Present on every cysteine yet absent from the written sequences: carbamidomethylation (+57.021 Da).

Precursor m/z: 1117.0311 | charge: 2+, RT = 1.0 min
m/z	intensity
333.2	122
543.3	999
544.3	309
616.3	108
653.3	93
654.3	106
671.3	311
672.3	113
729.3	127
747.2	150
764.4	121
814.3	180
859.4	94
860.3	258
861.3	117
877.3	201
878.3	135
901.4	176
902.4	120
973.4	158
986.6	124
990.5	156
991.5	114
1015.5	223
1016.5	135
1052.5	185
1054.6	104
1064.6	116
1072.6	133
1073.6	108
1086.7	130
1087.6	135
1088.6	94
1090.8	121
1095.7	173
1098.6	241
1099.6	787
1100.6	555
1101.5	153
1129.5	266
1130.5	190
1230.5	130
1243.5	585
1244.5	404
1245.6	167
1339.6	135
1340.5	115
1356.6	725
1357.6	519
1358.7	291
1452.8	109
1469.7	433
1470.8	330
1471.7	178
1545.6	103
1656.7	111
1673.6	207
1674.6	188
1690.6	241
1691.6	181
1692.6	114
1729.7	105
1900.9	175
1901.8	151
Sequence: FDGNACVLLNNNSE(me)QPIGTR (toss-up, 45%) / FDGNACVILNNNSE(me)QPIGTR (toss-up, 45%)
These differ only by I and L, which have the same mass.
Fragment annotation under the best match: y3 at 333.2; y5 at 543.3; y5 isotope at 544.3; y6-H2O at 653.3; y6-NH3 at 654.3; y6 at 671.3; y6 isotope at 672.3; b7-NH3 at 747.2; b7 at 764.4; y7 at 814.3; b8-H2O at 859.4; b8-NH3 at 860.3; b8-NH3 isotope at 861.3; b8 at 877.3; b8 isotope at 878.3; y8 at 901.4; y8 isotope at 902.4; b9-NH3 at 973.4; b9 at 990.5; b9 isotope at 991.5; y9 at 1015.5; y9 isotope at 1016.5; y10 at 1129.5; y10 isotope at 1130.5; y11 at 1243.5; y11 isotope at 1244.5; y12-NH3 at 1339.6; y12-NH3 isotope at 1340.5; y12 at 1356.6; y12 isotope at 1357.6; y13 at 1469.7; y13 isotope at 1470.8; b14-NH3 at 1545.6; b15-NH3 at 1673.6; b15-NH3 isotope at 1674.6; b15 at 1690.6; b15 isotope at 1691.6; b17 at 1900.9; b17 isotope at 1901.8

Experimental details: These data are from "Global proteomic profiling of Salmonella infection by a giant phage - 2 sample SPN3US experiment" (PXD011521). Protease: trypsin. For these measurements the instrument was LTQ Orbitrap Velos. Fragments were measured at unit resolution, so match them within 0.5 m/z.